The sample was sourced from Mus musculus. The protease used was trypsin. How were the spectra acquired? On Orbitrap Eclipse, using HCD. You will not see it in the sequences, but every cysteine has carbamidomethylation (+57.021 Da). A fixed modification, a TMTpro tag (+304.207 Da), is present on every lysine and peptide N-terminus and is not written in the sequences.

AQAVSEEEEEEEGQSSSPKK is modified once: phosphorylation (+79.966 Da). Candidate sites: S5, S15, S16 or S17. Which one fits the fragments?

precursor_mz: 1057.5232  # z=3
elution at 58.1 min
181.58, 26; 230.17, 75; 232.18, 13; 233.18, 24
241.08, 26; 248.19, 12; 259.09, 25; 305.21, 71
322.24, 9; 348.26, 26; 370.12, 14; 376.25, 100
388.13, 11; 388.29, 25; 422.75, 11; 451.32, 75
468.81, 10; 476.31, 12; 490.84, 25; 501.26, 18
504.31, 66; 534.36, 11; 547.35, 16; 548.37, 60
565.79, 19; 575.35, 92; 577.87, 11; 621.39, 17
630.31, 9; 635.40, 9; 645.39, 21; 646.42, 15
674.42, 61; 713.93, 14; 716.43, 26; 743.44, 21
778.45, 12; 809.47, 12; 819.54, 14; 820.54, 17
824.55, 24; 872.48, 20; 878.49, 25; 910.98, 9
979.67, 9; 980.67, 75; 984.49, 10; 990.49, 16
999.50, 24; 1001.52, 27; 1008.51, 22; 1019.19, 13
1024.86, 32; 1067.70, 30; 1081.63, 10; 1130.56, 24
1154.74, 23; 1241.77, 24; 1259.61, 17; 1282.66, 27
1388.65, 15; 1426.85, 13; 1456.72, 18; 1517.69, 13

Putting the modification on S5 matches y6(2+) at 621.39, y8(2+) at 713.93 and y6 at 1241.77; putting it on S15 does not. Looking at y6(2+) at 621.39, y5 at 1154.74 and y6 at 1241.77, the match is with S5, not with S16. Take y4 at 1067.70, y5 at 1154.74 and y6 at 1241.77: this evidence fits S5 and not S17. The modification lies on S5, hence AQAVS(+79.97)EEEEEEEGQSSSPKK.

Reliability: confident
Peak annotations: 451.32 is y1 +K, 980.67 is y3 +PK, 490.84 is y3(2+), 1067.70 is y4 +S, 534.36 is y4(2+), 1154.74 is y5 +S, 577.87 is y5(2+), 1241.77 is y6 +S, 621.39 is y6(2+), 1426.85 is y8 +GQ, 713.93 is y8(2+), 778.45 is y9(2+) +E, 376.25 is b1 +A, 504.31 is b2 +Q, 575.35 is b3 +A, 674.42 is b4 +V, 743.44 is b5-98, 872.48 is b6-98, 1001.52 is b7-98, 1130.56 is b8-98, 1259.61 is b9-98, 1388.65 is b10-98, 1517.69 is b11-98, 348.26 is a1, 476.31 is a2, 547.35 is a3, 646.42 is a4, 1024.86 is precursor-98(3+), 241.08 is internal EE-18, 259.09 is internal EE, 370.12 is internal EEE-18, 388.13 is internal EEE, 305.21 is cleaved tag